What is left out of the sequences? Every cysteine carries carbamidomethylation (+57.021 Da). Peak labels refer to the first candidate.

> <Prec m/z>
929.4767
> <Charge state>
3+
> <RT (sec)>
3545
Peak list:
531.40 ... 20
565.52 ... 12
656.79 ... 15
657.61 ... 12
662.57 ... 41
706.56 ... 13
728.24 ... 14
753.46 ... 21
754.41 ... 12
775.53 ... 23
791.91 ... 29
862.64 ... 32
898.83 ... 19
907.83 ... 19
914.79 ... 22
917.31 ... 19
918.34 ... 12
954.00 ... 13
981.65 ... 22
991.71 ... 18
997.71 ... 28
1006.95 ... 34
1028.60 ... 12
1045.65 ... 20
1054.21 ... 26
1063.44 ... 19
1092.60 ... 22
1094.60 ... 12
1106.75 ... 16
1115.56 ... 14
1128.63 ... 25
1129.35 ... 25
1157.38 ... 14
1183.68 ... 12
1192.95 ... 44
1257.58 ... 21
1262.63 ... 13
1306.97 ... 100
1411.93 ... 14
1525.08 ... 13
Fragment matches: y4 = 531.40; y5 = 662.57; y6 = 775.53; y7 = 862.64; y8 = 991.71; y9 = 1092.60; y11 = 1262.63; y20²⁺ = 1115.56; b12 = 1094.60; b14²⁺ = 656.79; b15 = 1411.93; b15²⁺ = 706.56; b16 = 1525.08; b17²⁺ = 791.91; b19²⁺ = 898.83; b21²⁺ = 1006.95; b22²⁺ = 1063.44; b23²⁺ = 1128.63; b24²⁺ = 1192.95; b25²⁺ = 1257.58; b26²⁺ = 1306.97; b21-H2O²⁺ = 997.71; b22-H2O²⁺ = 1054.21
Potential peptides:
  GAAVTSAYSASKFAVLGLTESLMQEVR - 99%
Mods: none
Molecular formula: C122H200N32O40S
Precursor mass error: -8.5 ppm
Bonds covered: 15 of 26
From protein: Uncharacterized oxidoreductase YoxD (yoxD, P14802)
Location: 148-174
Stretches of unproven order: G1-A7, Y8-K12, F13-A14

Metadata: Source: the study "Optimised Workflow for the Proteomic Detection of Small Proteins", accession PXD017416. The sample comes from Bacillus subtilis subsp. subtilis str. 168. Sample conditions: strain: 168 trp+; material: cells (intracellular proteins); extract: Arg-C digest; method: LTQ Orbitrap Elite, CID. Fragmentation method: CID. Fragment masses are of low resolution, good to about 0.5 m/z.